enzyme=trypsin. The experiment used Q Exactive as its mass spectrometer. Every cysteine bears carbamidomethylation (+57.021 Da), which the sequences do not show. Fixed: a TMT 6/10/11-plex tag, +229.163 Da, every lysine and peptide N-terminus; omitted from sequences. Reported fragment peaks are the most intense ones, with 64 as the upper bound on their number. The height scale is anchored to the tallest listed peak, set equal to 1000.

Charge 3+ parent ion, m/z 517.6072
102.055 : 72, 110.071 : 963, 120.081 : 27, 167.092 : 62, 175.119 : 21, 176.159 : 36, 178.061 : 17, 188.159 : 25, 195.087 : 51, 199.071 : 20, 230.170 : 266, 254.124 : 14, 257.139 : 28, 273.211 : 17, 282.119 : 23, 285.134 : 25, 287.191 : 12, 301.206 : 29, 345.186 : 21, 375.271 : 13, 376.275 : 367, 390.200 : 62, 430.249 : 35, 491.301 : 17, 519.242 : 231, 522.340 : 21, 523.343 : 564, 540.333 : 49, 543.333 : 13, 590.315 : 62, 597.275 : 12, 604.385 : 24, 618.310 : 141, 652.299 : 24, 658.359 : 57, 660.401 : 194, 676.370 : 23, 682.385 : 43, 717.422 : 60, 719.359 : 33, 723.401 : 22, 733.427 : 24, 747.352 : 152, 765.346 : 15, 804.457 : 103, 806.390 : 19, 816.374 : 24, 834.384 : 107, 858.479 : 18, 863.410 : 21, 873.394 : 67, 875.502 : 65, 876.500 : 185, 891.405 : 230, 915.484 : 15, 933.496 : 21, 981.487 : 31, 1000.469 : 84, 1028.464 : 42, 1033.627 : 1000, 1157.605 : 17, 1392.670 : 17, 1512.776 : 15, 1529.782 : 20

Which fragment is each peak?
102.055,immonium E
110.071,immonium H
120.081,immonium F
167.092,int(GH-CO)
195.087,int(GH)
230.170,whole tag
257.139,int(HF-CO)
282.119,int(SGH)
285.134,int(HF)
376.275,y1
390.200,b1
519.242,b2
523.343,y2
590.315,a3
618.310,b3
660.401,y3
717.422,y4
719.359,a4
747.352,b4
804.457,y5
806.390,a5
816.374,b5-H2O
834.384,b5
863.410,a6
873.394,b6-H2O
891.405,b6
915.484,y6-H2O
933.496,y6
1000.469,a7
1028.464,b7

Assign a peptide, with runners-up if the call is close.
CEVESGHFK
Conf.: 99%